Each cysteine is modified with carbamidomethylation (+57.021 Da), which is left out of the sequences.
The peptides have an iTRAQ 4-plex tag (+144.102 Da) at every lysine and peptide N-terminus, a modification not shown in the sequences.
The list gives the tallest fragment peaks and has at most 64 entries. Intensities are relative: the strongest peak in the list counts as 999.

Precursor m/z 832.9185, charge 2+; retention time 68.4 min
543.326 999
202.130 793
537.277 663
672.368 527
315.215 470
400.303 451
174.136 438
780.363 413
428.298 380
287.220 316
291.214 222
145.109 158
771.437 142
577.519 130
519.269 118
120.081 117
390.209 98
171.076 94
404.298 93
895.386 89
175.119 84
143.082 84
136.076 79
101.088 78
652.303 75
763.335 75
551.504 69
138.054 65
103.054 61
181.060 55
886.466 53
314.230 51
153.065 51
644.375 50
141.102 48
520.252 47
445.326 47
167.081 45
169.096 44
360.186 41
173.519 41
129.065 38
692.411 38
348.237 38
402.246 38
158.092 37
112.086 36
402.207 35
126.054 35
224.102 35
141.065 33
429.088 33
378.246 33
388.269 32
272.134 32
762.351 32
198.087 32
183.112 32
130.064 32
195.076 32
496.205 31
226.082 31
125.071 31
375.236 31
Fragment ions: 543.326 [b4], 202.130 [b1], 537.277 [y4], 672.368 [b5], 315.215 [b2], 400.303 [a3], 174.136 [a1], 780.363 [y6], 428.298 [b3], 287.220 [a2], 145.109 [tag ion], 771.437 [b6], 519.269 [y4-18], 120.081 [immonium F], 390.209 [y3], 175.119 [y1], 652.303 [y5], 763.335 [y6-17], 644.375 [a5], 520.252 [y4-17], 158.092 [y1-17], 112.086 [immonium R-17], 272.134 [y2-17], 762.351 [y6-18]
Call: GLIDEVNQDFTNR (near certain, 99%)
Monoisotopic mass: 1663.8287 Da
Bonds covered: 11 of 12
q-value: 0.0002
Organism: Homo sapiens
Observed mass: 1663.822 Da

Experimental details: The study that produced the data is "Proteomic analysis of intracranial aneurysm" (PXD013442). The sample under study is from Homo sapiens. Sample conditions: material: brain vessel tissue; groups in itraq mix: control and three intracranial aneurysm subgroups (pooled). Digestion: trypsin. Instrument: LTQ Orbitrap, HCD.